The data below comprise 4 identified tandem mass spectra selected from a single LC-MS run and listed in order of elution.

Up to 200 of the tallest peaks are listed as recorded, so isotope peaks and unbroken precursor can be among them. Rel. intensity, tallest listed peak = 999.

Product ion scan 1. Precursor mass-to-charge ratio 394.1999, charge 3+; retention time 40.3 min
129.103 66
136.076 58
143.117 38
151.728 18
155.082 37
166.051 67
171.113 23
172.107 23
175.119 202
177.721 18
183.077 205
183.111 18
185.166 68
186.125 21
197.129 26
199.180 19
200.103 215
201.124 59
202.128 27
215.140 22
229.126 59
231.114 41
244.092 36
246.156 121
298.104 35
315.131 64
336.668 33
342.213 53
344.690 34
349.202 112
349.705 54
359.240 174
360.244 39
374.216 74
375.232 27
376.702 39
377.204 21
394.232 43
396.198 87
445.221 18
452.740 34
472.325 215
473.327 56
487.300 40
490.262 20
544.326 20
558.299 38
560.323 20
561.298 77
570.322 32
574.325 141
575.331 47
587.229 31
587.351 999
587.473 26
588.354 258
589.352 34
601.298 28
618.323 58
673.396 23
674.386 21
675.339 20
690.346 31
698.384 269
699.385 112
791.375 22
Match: EFLTEEKER (0.90)
Monoisotopic mass: 1179.5772 Da
Bonds covered: 5 of 8
Peak identities:
mz,ion
175.119,y1
336.668,y5-H2O^2+
396.198,y6^2+
452.740,y7^2+
561.298,y4
690.346,y5

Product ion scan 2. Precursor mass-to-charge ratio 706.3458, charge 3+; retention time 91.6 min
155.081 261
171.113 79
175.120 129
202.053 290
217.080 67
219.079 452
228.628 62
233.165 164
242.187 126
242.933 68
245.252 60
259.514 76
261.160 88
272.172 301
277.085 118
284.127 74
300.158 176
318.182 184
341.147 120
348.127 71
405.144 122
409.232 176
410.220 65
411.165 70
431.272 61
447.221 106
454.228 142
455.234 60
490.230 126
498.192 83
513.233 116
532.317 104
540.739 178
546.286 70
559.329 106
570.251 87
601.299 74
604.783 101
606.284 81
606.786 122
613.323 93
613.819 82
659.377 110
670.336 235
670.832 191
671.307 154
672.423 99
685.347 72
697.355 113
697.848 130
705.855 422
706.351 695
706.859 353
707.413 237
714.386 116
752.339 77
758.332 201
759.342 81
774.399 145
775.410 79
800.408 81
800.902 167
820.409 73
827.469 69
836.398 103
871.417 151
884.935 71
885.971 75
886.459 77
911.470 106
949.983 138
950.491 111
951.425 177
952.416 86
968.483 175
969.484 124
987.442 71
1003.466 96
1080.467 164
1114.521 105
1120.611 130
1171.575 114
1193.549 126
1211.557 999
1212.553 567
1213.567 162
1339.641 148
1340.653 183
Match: AM[Oxidation]EGIFIKPGADLSTGHDEL (0.99)
Monoisotopic mass: 2116.0147 Da
Bonds covered: 12 of 19
Peak identities:
mz,ion
155.081,b2-CH4SO
219.079,b2
284.127,b3-CH4SO
300.158,internal EGI
318.182,internal GIF
341.147,b4-CH4SO
348.127,b3
405.144,b4
411.165,internal TGHD
513.233,y4
570.251,y5
601.299,b6-CH4SO
606.284,y12^2+
670.336,y13^2+
670.832,y13^2+ M+1
671.307,y6
706.351,parent^3+
714.386,b7-CH4SO
758.332,y7
759.342,y7 M+1
774.399,b15^2+
800.408,y15^2+
871.417,y8
949.983,y18^2+
950.491,y18^2+ M+1
1114.521,y11
1193.549,y12-H2O
1211.557,y12
1212.553,y12 M+1
1213.567,y12 M+2
1339.641,y13
1340.653,y13 M+1
Likely interfering peptide: HTGYVVTQLDGLYLGAQKR (3+), giving y1 175.120, y3 431.272, y6 672.423, y10 1120.611, b11 1171.575

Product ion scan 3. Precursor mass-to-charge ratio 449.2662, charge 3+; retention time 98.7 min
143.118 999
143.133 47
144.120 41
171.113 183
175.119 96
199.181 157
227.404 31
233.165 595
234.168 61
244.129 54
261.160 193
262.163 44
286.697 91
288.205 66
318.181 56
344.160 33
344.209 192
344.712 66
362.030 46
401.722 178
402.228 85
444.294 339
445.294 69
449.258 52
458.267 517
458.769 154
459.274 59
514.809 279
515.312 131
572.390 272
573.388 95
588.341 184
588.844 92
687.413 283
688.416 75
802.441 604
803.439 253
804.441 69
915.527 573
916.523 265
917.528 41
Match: GLFIIDDKGVLR (0.99)
Monoisotopic mass: 1344.7765 Da
Bonds covered: 9 of 11
Peak identities:
mz,ion
143.118,a2
144.120,a2 M+1
171.113,b2
175.119,y1
233.165,internal LF-CO
234.168,internal LF-CO M+1
244.129,internal DK
261.160,internal LF
262.163,internal LF M+1
286.697,y5^2+
288.205,y2
318.181,b3
344.209,y6^2+
344.712,y6^2+ M+1
401.722,y7^2+
444.294,y4
445.294,y4 M+1
458.267,y8^2+
458.769,y8^2+ M+1
459.274,y8^2+ M+2
514.809,y9^2+
515.312,y9^2+ M+1
572.390,y5
573.388,y5 M+1
588.341,y10^2+
588.844,y10^2+ M+1
687.413,y6
688.416,y6 M+1
802.441,y7
803.439,y7 M+1
804.441,y7 M+2
915.527,y8
916.523,y8 M+1
917.528,y8 M+2

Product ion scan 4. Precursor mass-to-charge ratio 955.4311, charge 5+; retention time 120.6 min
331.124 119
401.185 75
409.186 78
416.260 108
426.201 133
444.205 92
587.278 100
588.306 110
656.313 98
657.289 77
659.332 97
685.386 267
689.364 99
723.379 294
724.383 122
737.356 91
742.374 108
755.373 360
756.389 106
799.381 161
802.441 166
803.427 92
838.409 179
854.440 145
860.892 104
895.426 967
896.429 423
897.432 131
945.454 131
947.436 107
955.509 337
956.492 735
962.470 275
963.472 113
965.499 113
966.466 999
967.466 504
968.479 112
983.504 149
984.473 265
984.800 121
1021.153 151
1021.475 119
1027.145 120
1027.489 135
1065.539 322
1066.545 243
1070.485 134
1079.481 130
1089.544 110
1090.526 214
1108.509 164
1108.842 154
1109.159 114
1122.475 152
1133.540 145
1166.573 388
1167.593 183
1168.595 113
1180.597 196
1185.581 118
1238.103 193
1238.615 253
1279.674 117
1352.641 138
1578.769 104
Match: ENSIWDEKYDAVDMQDMNNPLSHYWISSSHNTYLTGDQLR (0.90)
Monoisotopic mass: 4772.1184 Da
Bonds covered: 13 of 39
Peak identities:
mz,ion
331.124,b3
416.260,y3
426.201,b4-H2O
444.205,b4
588.306,y5
659.332,y11^2+
689.364,y6
737.356,y13-H2O^2+
802.441,y7
945.454,y24^3+
965.499,y8
1108.509,y28^3+
1108.842,y28^3+ M+1
1180.597,y10
1238.103,y21^2+
1238.615,y21^2+ M+1
1578.769,y14

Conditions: Sample from Mus musculus. Protease for the digest: trypsin. Spectra were recorded on Orbitrap Exploris 480 using HCD fragmentation.